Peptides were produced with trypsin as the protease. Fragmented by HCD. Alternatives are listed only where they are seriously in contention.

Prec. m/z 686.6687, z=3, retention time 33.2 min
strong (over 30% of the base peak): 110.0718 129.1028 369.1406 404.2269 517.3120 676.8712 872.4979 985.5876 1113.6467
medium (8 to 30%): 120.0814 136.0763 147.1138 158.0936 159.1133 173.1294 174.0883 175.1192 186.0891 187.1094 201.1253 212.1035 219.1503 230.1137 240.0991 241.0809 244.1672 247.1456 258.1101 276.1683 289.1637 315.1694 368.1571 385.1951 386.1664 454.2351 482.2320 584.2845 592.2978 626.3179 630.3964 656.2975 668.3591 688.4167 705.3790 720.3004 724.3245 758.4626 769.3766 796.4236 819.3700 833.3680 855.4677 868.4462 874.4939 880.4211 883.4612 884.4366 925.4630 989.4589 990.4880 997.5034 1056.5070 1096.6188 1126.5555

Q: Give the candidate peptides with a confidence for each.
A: FVVHNASELEVLM(ox)M(ox)HNR, 99%

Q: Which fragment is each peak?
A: 110.0718: immonium H; 120.0814: immonium F; 668.3591: b6; 884.4366: b8; 175.1192: y1; 769.3766: y6-CH4SO; 219.1503: a2; 997.5034: b9; 247.1456: b2; 656.2975: y5-CH4SO; 1126.5555: b10; 833.3680: y6; 720.3004: y5; 289.1637: y2; 158.0936: y1-NH3; 868.4462: y7-CH4SO
Another precursor seems to contribute: SVQMEGLTYGASK, charge 2, m/z 685.83; its peaks: 147.1138: y1; 187.1094: b2; 315.1694: b3; 626.3179: y6; 796.4236: y8; 925.4630: y9; 1056.5070: y10